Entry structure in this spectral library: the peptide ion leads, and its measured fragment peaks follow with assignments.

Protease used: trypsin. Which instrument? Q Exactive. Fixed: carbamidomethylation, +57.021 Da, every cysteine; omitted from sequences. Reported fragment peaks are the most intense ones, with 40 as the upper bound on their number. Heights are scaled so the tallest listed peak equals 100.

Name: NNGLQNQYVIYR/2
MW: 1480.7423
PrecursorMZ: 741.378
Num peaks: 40
155.080 15
169.096 14
171.112 15 internal GL
175.118 52 y1
184.071 26
191.084 30
212.066 25 b2-NH3
215.138 25
219.079 84
226.118 25
229.092 80 b2
232.110 100
243.133 26
249.159 35
258.143 33
260.105 27
260.195 24
262.120 14
269.086 23 b3-NH3
286.113 60 b3
290.116 74
338.182 52 y2
357.248 15
451.265 49 y3
550.333 25 y4
713.401 53 y5
714.395 23
891.397 22
920.443 41
938.466 15 y7-NH3
955.494 69 y7
965.438 26
1066.541 14 y8-NH3
1080.486 44
1083.550 98 y8
1193.566 27
1203.496 20
1221.521 52
1253.666 47 y10
1360.729 15
Probability: 0.99

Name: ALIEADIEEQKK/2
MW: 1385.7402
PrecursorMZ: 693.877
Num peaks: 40
157.133 94 a2
159.090 52
175.118 15
185.127 89 b2
186.087 9
199.179 8
215.138 30 internal IE-CO
226.117 7
234.143 15
237.122 8
240.133 7
243.132 45 internal IE
247.105 8
253.189 8
265.117 13
275.207 7 y2
298.210 28 b3
305.181 13
307.142 22
357.188 12
373.182 8
403.262 9 y3
480.746 10 y8++
519.305 8
532.301 13 y4
601.813 9 y10++
604.270 10
661.345 26 y5
667.336 13
676.340 92
722.342 12
774.429 32 y6
864.418 12
889.443 43 y7
960.494 75 y8
1047.500 23
1071.516 26 y9-H2O
1089.534 100 y9
1118.556 13
1202.611 33 y10
Probability: 0.99